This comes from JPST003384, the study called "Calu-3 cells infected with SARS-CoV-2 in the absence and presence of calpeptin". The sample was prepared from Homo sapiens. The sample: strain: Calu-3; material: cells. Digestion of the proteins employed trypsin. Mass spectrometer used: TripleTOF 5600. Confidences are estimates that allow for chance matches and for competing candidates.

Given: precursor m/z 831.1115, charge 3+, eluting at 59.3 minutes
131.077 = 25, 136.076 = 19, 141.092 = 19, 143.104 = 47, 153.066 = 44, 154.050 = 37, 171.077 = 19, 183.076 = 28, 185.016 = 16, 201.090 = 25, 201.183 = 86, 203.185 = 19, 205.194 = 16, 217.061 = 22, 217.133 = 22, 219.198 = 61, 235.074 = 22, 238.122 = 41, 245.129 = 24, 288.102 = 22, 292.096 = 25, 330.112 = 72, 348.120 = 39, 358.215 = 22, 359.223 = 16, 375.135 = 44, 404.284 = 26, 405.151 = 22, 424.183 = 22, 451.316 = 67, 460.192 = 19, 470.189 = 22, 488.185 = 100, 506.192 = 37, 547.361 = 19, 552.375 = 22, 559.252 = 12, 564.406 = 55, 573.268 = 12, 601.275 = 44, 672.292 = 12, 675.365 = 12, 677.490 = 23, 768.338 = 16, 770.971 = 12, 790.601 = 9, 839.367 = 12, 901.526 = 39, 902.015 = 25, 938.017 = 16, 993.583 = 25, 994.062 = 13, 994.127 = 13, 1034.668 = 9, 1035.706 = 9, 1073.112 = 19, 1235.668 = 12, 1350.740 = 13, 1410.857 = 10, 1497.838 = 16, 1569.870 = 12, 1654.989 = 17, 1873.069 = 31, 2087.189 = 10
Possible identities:
1. (ac)-ASM(ox)GTLAFDEYGRPFLIIK(itraq8): 99%
Chemical formula: C108[13C]7H179N26[15N]O32S
Precursor error: -0.3 ppm
Cleavages seen: 11 of 18
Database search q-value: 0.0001
Protein: T-complex protein 1 subunit epsilon (CCT5, P48643)
Residues: 2-20
Observed mass: 2490.313 Da
Peak labels: 488.185 = b5-H2O, 330.112 = b3-H2O, 451.316 = y1, 564.406 = y2, 601.275 = b6-H2O, 348.120 = b3, 901.526 = y12(2+), 506.192 = b5, 1873.069 = y13, 183.076 = b2-H2O, 292.096 = int(SM(ox)G), 993.583 = y14(2+), 201.090 = b2, 677.490 = y3, 405.151 = b4, 358.215 = int(PFL), 136.076 = imm. Y, 1654.989 = y11, 672.292 = b7-H2O, 1410.857 = y9, 2087.189 = y15